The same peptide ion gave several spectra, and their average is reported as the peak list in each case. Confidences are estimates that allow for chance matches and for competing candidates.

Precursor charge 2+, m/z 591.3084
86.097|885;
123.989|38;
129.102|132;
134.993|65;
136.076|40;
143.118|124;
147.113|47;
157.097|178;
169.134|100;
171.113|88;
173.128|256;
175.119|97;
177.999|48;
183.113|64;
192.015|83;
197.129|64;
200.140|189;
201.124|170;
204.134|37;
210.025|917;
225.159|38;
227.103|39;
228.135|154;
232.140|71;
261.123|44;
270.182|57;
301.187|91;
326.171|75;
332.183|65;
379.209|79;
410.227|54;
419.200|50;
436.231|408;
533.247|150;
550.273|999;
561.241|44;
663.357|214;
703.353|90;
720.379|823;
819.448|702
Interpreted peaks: 175.119 y1 +R; 232.140 y2 +G; 379.209 y3 +F; 436.231 y4 +G; 550.273 y5 +N; 663.357 y6 +I; 332.183 y6^2; 720.379 y7 +G; 819.448 y8 +V; 410.227 y8^2; 419.200 y4-NH3; 533.247 y5-NH3; 703.353 y7-NH3; 129.102 internal VG-CO; 143.118 internal GI-CO; 157.097 internal VG; 171.113 internal GI; 200.140 internal IN-CO; 228.135 internal IN; 270.182 internal VGI; 86.097 imm(L/I)
Interpretation: M(ox)SKVGINGFGR
Certainty: 0.99
Modifications: oxidation on M1; Formula: C50H84N16O15S; Cleavages seen: 8 of 10; Residues the ladder does not order: M1-K3

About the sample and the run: The sample under study is from Escherichia coli. Precursors were fragmented using HCD.